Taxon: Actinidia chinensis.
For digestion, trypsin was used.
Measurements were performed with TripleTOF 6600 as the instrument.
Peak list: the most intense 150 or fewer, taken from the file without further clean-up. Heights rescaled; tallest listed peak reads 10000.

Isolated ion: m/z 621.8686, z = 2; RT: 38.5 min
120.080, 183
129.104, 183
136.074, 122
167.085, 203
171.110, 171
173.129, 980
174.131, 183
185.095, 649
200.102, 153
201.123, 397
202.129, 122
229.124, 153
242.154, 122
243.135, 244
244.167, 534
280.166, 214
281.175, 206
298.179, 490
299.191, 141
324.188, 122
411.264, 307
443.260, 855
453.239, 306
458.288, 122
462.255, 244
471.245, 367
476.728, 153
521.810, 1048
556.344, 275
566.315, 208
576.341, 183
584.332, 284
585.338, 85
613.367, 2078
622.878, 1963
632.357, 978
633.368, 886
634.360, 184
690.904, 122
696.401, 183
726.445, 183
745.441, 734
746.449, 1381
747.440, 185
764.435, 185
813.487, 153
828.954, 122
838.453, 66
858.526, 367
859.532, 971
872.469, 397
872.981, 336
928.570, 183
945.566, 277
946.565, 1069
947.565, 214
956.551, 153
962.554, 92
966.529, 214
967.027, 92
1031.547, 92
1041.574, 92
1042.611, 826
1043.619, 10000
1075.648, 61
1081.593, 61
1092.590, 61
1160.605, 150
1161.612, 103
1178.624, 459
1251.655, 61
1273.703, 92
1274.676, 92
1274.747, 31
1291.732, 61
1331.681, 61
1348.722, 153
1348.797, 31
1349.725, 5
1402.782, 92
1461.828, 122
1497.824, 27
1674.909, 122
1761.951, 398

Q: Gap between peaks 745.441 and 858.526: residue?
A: Gap of 113.085 observed, consistent with residue mass 113.084 for leucine or isoleucine (L/I).

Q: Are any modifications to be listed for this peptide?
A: No.

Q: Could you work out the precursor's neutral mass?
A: The value is 1241.723 Da, the product of (m/z − 1.00728) and 2.

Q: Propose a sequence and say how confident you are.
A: SIPSIIGLDSLK (prob. 99%)

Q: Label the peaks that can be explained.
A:
173.129 a2
174.131 a2 isotope
201.123 b2
202.129 b2 isotope
280.166 b3-H2O
298.179 b3
462.255 y4
521.810 y10^2+
632.357 y6
745.441 y7
858.526 y8
945.566 y9
1042.611 y10
Probable co-eluting peptide: EVIELPIKHPELFESLGIAQPK/4 at m/z 622.60, with y2 244.167, y4 443.260, b4 471.245, y5 556.344, b5 584.332, y6 613.367, y7 726.445, b14 1674.909